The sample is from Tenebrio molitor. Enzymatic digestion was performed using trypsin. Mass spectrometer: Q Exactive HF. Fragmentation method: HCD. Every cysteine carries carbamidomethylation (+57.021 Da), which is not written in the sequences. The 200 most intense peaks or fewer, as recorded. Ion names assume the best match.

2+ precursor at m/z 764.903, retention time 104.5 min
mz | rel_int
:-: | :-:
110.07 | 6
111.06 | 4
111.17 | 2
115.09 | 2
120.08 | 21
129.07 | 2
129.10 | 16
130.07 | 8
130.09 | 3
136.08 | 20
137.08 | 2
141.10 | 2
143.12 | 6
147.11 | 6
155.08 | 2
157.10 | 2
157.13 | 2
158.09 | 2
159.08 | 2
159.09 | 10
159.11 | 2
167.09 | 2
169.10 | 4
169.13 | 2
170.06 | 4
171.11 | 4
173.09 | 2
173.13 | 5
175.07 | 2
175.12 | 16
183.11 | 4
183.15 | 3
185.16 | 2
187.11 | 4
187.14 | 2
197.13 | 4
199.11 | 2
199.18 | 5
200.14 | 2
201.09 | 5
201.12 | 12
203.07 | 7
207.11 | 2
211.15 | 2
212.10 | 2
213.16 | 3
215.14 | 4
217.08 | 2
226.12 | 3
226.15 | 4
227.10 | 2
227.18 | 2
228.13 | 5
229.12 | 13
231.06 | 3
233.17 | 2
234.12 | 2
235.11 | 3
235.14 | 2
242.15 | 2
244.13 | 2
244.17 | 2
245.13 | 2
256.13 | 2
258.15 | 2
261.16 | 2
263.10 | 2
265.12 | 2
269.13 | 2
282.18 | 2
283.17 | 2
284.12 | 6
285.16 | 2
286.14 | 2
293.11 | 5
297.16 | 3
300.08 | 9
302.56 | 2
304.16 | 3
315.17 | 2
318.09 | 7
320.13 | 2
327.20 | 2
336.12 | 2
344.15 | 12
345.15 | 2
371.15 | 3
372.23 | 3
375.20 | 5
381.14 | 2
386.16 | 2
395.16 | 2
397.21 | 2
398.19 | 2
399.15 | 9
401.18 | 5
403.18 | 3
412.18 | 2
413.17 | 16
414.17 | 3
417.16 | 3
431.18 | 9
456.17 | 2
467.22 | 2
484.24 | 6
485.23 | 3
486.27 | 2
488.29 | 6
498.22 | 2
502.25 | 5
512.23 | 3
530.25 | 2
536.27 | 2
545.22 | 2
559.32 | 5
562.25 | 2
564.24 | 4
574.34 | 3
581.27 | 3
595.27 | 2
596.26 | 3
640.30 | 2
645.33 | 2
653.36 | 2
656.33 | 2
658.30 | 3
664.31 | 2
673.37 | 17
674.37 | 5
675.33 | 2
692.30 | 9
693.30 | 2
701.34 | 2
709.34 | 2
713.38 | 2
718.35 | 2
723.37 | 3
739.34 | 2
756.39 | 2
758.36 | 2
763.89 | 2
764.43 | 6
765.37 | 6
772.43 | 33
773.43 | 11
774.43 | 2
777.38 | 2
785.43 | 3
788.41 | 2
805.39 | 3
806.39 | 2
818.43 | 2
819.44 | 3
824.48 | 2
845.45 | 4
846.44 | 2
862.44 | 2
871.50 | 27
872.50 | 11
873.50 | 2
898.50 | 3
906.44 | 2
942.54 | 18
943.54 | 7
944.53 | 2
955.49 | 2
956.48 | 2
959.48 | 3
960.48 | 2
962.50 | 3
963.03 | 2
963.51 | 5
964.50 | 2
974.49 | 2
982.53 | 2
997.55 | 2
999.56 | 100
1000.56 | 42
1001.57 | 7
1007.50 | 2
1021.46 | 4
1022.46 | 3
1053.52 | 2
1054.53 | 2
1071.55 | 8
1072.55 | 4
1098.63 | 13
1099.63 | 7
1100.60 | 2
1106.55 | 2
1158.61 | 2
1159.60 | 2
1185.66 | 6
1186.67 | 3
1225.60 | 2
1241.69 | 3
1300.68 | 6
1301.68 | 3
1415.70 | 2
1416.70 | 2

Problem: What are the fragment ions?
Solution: y_1 +R 175.12, y_2 +E 304.16, y_3 +A 375.20, y_4 +L 488.29, y_5 +A 559.32, y_6 +N 673.37, y_7 +V 772.43, y_8 +V 871.50, y_9 +A 942.54, y_10 +G 999.56, y_11 +V 1098.63, y_12 +S 1185.66, y_13 +D 1300.68, y_14 +D 1415.70, b_2 +LD 229.12, b_3 +D 344.15, b_4 +S 431.18, b_5 +V 530.25, b_7 +GA 658.30, y_1-NH3 158.09, y_6-NH3 656.33, y_10-NH3 982.53, b_4-H2O 413.17, b_5-H2O 512.23, b_7-H2O 640.30, a_2 201.12, a_4 403.18, a_5 502.25, precursor-NH3++ 756.39, int(GA) 129.07, int(VG-CO) 129.10, int(AV-CO) 143.12, int(VG) 157.10, int(SV-CO) 159.11, int(SV-H2O) 169.10, int(AV) 171.11, int(AE-CO) 173.09, int(DS-CO) 175.07, int(SV) 187.11, int(AE) 201.09, int(DS) 203.07, int(SVG-H2O) 226.12, int(VGA) 228.13, int(DD) 231.06, int(SVG) 244.13, int(VNA) 285.16, int(DDS-H2O) 300.08, int(SVGA) 315.17, int(DDS) 318.09, int(VGAV) 327.20, int(DDSV) 417.16, b_3 iso1 345.15, b_4-H2O iso1 414.17, y_6 iso1 674.37, y_7 iso1 773.43, y_8 iso1 872.50, y_8 iso2 873.50, y_9 iso1 943.54, y_10 iso1 1000.56, y_10 iso2 1001.57, y_11 iso1 1099.63, y_12 iso1 1186.67, y_13 iso1 1301.68, y_14 iso1 1416.70

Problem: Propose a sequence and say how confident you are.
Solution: LDDSVGAVVNALAER
Confidence in the match: 99%

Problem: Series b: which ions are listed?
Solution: b2, b3, b4, b5 and b7.

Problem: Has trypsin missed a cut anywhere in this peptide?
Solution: Zero.

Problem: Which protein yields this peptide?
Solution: Sulfatase N-terminal domain-containing protein (GEV33_007734, A0A8J6HIR8), residues 191 to 205; number of other genes with the same peptide: 1.